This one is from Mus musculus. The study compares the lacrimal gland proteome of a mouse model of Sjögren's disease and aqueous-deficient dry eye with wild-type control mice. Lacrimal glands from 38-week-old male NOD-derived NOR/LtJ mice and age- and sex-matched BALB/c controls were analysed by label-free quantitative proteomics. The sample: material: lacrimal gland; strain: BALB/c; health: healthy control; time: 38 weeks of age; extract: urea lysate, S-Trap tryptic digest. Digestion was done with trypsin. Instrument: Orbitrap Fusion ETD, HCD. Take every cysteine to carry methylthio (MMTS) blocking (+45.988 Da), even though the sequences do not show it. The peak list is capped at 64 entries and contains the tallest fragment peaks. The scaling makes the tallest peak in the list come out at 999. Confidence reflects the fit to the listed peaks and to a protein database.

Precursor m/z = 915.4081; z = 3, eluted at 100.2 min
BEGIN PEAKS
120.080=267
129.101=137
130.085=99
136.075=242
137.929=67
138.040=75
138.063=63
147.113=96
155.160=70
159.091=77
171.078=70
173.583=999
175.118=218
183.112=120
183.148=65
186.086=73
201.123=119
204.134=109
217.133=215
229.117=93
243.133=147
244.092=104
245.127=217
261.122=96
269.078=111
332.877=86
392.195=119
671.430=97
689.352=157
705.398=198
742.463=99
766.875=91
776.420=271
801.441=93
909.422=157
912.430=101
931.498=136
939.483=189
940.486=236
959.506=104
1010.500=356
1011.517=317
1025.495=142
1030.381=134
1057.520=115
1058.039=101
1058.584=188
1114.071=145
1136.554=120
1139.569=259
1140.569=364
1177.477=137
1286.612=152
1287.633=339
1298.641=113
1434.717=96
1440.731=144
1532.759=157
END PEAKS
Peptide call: LDSVESVLPYEYTAFDFCQASEGK
How sure: 0.90
Other possibilities: n/a
PTMs: only the fixed ones | Theoretical neutral mass: 2743.2033 Da | Precursor error: -0.3 ppm | Share of listed intensity explained: 19% | Protein: Transmembrane 9 superfamily member 2 (Tm9sf2, P58021) | Position in protein: 66-89 | Observed mass: 2743.202 Da
Annotation: 147.113 y1, 204.134 y2, 1030.381 y9, 1177.477 y10, 229.117 b2, 940.486 b9, 129.101 y1-H2O, 130.085 y1-NH3, 201.123 a2, 909.422 prec-H2O+++, 120.080 immonium F, 136.075 immonium Y